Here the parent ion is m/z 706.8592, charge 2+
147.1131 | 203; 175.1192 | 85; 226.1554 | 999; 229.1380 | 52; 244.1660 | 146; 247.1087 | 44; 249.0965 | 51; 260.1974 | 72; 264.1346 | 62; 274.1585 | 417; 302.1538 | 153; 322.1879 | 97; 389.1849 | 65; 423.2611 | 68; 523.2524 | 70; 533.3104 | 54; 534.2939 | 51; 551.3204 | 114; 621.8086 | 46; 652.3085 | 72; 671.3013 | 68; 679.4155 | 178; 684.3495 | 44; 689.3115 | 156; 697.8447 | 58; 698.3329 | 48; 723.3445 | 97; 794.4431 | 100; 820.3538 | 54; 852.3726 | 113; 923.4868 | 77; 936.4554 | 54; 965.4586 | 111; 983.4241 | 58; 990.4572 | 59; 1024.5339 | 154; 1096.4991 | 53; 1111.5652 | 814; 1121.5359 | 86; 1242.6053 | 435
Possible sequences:
#1 [Carbamidomethyl]-IMSTEDKQYLK, 0.85
#2 none of these, 0.15
Modified residues: carbamidomethylation on the N-terminus | Molecular formula: C61H101N15O21S | Theoretical neutral mass: 1411.7017 Da | Backbone bonds with an ion: 10 of 10 | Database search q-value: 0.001 | Neutral mass: 1411.704 Da | Order not shown by the fragments: none
Fragment matches:
147.1131 | 203 y1; 175.1192 | 85 n/a; 226.1554 | 999 n/a; 229.1380 | 52 n/a; 244.1660 | 146 n/a; 247.1087 | 44 n/a; 249.0965 | 51 n/a; 260.1974 | 72 y2; 264.1346 | 62 n/a; 274.1585 | 417 a2; 302.1538 | 153 b2; 322.1879 | 97 n/a; 389.1849 | 65 b3; 423.2611 | 68 y3; 523.2524 | 70 n/a; 533.3104 | 54 y4-H2O; 534.2939 | 51 y4-NH3; 551.3204 | 114 y4; 621.8086 | 46 y10++; 652.3085 | 72 n/a; 671.3013 | 68 n/a; 679.4155 | 178 y5; 684.3495 | 44 n/a; 689.3115 | 156 n/a; 697.8447 | 58 n/a; 698.3329 | 48 n/a; 723.3445 | 97 n/a; 794.4431 | 100 y6; 820.3538 | 54 n/a; 852.3726 | 113 n/a; 923.4868 | 77 y7; 936.4554 | 54 n/a; 965.4586 | 111 n/a; 983.4241 | 58 n/a; 990.4572 | 59 b8; 1024.5339 | 154 y8; 1096.4991 | 53 n/a; 1111.5652 | 814 y9; 1121.5359 | 86 n/a; 1242.6053 | 435 y10

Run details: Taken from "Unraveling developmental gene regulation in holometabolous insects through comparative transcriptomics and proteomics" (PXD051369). Taxonomy: Bombyx mori. Recorded for this sample: material: whole animal; time: egg, freshly laid (white); stage: egg. The peptides come from proteins digested with trypsin. Run on Orbitrap Exploris 480, fragmented with HCD.